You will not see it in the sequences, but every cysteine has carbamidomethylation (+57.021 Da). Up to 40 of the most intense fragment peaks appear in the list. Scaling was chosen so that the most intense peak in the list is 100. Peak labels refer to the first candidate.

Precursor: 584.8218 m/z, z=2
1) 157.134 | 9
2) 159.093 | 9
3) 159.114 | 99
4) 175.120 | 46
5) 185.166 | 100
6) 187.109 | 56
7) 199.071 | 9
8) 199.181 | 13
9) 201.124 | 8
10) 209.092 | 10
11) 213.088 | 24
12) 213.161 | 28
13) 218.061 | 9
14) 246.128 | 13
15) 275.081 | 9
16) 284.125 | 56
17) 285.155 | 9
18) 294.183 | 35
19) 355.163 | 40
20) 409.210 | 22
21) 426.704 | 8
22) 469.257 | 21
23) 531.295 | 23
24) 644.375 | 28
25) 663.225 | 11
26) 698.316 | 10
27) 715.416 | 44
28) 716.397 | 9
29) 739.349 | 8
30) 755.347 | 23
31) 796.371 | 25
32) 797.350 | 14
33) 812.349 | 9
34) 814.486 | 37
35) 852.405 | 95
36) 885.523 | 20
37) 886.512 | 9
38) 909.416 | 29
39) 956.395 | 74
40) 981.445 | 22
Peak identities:
mz,ion
175.120,y1+
213.088,b2+
284.125,b3+
355.163,b4+
531.295,y5+
644.375,y6+
715.416,y7+
814.486,y8+
885.523,y9+
Shortlist:
1. DPAAVALGGEIR, probability 99%
Modifications: none; Chemical formula: C50H85N15O17; Monoisotopic mass: 1167.6248 Da; Error: +3.6 ppm; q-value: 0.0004; Measured neutral mass: 1167.629 Da

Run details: The sample: organism: Thalassiosira pseudonana; strain: CCMP1335; material: whole cells; treatment: cobalt added (no zinc); time: log phase; medium: EDTA-buffered trace metal seawater medium. Digest: trypsin. The mass spectrometer was Q Exactive.